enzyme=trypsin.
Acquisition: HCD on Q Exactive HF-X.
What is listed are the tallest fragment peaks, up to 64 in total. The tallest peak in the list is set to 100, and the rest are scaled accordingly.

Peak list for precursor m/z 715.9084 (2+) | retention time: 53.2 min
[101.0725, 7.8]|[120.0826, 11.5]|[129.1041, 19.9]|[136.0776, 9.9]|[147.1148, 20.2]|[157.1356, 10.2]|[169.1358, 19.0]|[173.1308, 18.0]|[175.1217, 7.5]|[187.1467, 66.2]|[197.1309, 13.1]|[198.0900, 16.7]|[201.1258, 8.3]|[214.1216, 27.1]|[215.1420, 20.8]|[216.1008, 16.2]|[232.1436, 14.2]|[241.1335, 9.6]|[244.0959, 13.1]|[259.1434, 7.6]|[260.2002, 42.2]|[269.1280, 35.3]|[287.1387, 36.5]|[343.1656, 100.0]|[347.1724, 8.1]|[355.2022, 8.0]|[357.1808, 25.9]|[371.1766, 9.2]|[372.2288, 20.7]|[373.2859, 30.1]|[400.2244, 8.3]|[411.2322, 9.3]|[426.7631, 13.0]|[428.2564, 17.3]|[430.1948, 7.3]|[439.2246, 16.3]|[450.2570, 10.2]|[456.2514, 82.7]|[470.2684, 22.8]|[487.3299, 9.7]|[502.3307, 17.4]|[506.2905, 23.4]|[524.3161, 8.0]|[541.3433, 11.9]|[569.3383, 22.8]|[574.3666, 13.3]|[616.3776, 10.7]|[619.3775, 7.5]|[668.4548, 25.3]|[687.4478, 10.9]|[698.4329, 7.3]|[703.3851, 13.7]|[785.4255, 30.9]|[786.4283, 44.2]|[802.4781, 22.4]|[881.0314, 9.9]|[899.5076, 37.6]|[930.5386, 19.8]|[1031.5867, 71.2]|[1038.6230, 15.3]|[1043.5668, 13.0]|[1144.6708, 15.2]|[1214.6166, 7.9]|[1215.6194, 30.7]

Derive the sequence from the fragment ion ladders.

Converting the precursor at m/z 715.9084 (2+) to neutral mass gives 1429.802 Da.

From a start of water plus a proton (19.018), the y ions read from the C-terminal end:
y1 147.1148: +128.0970 = K
y2 260.2002: +113.0854 = L/I
y3 373.2859: +113.0857 = L/I
y ion 487.3299: +114.0440 = tentatively N, or G + G
y ion 574.3666: +87.0367 = S
y ion 687.4478: +113.0812 = L/I
y ion 802.4781: +115.0303 = D
y ion 930.5386: +128.0605 = Q
y ion 1031.5867: +101.0481 = T
y ion 1144.6708: +113.0841 = L/I
Last y ion to whole peptide (MH+): 286.14 = a stretch that the mass alone does not identify

b ladder (N-terminus first), start = proton (1.007):
b ion 216.1008: +215.0935 = tentatively N + T, or Q + S, order unknown
b ion 287.1387: +71.0379 = A
b ion 400.2244: +113.0857 = L/I

These singly charged ions give only part of the sequence: [215.0935 Da]ALTQDLS[114.0440 Da]LLK. Mass does not tell L from I, so L stands for either.

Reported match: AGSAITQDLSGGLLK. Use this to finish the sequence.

Gap 215.0935 -> AGS (215.091)
Gap 114.0440 -> GG (114.043)
Whole peptide: calculated 1429.778 Da, measured 1429.802.

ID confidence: 0.99
Ions assigned: 101.0725 = a2, 129.1041 = y1-H2O, 147.1148 = y1, 198.0900 = b3-H2O, 216.1008 = b3, 259.1434 = a4, 260.2002 = y2, 269.1280 = b4-H2O, 287.1387 = b4, 357.1808 = int(QDL), 372.2288 = a5, 373.2859 = y3, 400.2244 = b5, 487.3299 = y5, 574.3666 = y6, 687.4478 = y7, 802.4781 = y8, 930.5386 = y9, 1031.5867 = y10, 1144.6708 = y11